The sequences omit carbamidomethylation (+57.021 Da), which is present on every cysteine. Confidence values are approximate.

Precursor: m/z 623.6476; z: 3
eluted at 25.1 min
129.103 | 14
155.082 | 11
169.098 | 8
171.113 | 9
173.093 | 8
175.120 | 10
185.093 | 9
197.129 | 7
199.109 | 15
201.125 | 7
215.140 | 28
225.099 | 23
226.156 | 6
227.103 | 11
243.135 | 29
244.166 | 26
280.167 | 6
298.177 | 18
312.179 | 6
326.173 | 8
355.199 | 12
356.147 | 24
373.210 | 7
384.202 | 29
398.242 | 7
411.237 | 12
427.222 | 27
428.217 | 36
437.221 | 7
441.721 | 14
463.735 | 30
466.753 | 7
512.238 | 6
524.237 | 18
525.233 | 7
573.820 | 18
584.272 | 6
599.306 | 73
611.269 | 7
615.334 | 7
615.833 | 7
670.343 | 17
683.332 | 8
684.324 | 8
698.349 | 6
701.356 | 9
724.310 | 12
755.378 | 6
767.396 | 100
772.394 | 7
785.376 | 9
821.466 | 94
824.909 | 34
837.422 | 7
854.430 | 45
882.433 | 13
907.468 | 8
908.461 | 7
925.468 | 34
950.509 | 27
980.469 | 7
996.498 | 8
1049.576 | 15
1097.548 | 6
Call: LENGSTVATAASPAPEEPK (99%)
Modifications: none | Precursor error: +2.5 ppm | Protein: Neurabin-2 (PPP1R9B, Q96SB3) | Position in protein: 329-347 | Taxon: Homo sapiens | Order not shown by the fragments: L1-E2, N3-V7, P15-E16, P18-K19
Peak labels: 129.103 [y(1)-H2O] | 155.082 [internal-AT-H2O] | 169.098 [internal-PA] | 171.113 [internal-VA] | 173.093 [internal-AT] | 185.093 [internal-SP] | 199.109 [internal-PE-CO] | 201.125 [internal-TV] | 215.140 [a(2)] | 226.156 [y(2)-H2O] | 227.103 [internal-PE] | 243.135 [b(2)] | 244.166 [y(2)] | 355.199 [y(3)-H2O] | 356.147 [internal-PEE] | 373.210 [y(3)] | 384.202 [y(7)++] | 524.237 [internal-PAPEE] | 584.272 [b(6)-H2O] | 599.306 [y(5)] | 670.343 [y(6)] | 683.332 [b(7)-H2O] | 684.324 [b(7)-NH3] | 701.356 [b(7)] | 767.396 [y(7)] | 772.394 [b(8)] | 854.430 [y(8)] | 925.468 [y(9)] | 996.498 [y(10)] | 1097.548 [y(11)]

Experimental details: Taxonomy: Homo sapiens. Peptides were fragmented with HCD.